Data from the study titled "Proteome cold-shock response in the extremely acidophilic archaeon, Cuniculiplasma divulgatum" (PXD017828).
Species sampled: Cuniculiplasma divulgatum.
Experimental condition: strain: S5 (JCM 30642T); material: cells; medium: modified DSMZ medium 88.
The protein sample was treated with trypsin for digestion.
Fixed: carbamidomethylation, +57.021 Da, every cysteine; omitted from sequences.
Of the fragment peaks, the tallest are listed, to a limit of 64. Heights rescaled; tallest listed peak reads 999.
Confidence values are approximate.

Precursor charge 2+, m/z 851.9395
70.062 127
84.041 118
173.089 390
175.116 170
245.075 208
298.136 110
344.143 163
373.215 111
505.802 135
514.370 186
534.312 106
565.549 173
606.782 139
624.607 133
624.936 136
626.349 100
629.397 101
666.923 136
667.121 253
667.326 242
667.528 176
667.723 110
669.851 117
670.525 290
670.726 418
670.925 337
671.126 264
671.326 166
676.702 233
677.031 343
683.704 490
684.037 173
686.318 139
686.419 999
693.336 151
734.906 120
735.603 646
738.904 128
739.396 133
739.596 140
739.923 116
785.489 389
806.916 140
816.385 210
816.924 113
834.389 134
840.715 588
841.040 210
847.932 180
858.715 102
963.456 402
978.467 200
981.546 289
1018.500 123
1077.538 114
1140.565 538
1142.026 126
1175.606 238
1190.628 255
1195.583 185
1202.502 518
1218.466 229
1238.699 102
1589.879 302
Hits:
- EVQGVLVGEVFEQNR [0.90]
Calculated monoisotopic mass: 1701.8686 Da; Cleavages seen: 5 of 14; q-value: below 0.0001; Source protein: Nucleoside-triphosphatase CPM_1188 (CPM_1188, A0A1N5V2H7); Position in protein: 32-46; Observed mass: 1701.864 Da; Stretches of unproven order: E1-V5, G8-V10, F11-N14
Interpreted peaks:
70.062 127 none
84.041 118 none
173.089 390 none
175.116 170 y1
245.075 208 none
298.136 110 none
344.143 163 none
373.215 111 none
505.802 135 none
514.370 186 none
534.312 106 none
565.549 173 none
606.782 139 none
624.607 133 none
624.936 136 none
626.349 100 b6
629.397 101 none
666.923 136 none
667.121 253 none
667.326 242 none
667.528 176 none
667.723 110 none
669.851 117 none
670.525 290 none
670.726 418 none
670.925 337 none
671.126 264 none
671.326 166 none
676.702 233 none
677.031 343 none
683.704 490 none
684.037 173 none
686.318 139 none
686.419 999 none
693.336 151 y5
734.906 120 none
735.603 646 none
738.904 128 none
739.396 133 none
739.596 140 none
739.923 116 none
785.489 389 none
806.916 140 none
816.385 210 none
816.924 113 none
834.389 134 none
840.715 588 none
841.040 210 none
847.932 180 none
858.715 102 none
963.456 402 none
978.467 200 y8
981.546 289 none
1018.500 123 none
1077.538 114 y9
1140.565 538 none
1142.026 126 none
1175.606 238 none
1190.628 255 y10
1195.583 185 none
1202.502 518 none
1218.466 229 none
1238.699 102 none
1589.879 302 none